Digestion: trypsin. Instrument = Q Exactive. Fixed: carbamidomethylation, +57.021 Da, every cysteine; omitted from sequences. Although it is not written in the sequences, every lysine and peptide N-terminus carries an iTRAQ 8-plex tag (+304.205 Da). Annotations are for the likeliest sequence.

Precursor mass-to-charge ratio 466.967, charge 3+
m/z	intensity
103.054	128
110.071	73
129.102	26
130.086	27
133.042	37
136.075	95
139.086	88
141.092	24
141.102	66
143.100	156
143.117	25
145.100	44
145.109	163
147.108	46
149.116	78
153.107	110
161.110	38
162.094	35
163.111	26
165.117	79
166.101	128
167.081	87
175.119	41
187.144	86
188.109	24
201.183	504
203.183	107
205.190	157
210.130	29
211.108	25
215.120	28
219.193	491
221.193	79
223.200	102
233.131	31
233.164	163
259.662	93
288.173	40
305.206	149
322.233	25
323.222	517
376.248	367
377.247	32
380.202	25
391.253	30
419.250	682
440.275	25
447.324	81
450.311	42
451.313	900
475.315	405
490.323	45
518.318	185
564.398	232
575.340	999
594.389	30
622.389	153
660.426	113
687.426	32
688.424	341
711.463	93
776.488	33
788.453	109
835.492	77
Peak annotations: 451.313 is y1; 564.398 is y2; 711.463 is y3; 419.250 is b1; 518.318 is b2; 575.340 is b3; 688.424 is b4; 835.492 is b5; 391.253 is a1; 490.323 is a2; 660.426 is a4
Candidates, best first: {"NVGIFLK": "very strong, 99%"}
Modified residues: only the fixed ones | Chemical formula: C52[13C]14H111N15[15N]2O15 | Explained intensity: 40% | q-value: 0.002 | Residues whose order the peaks leave open: none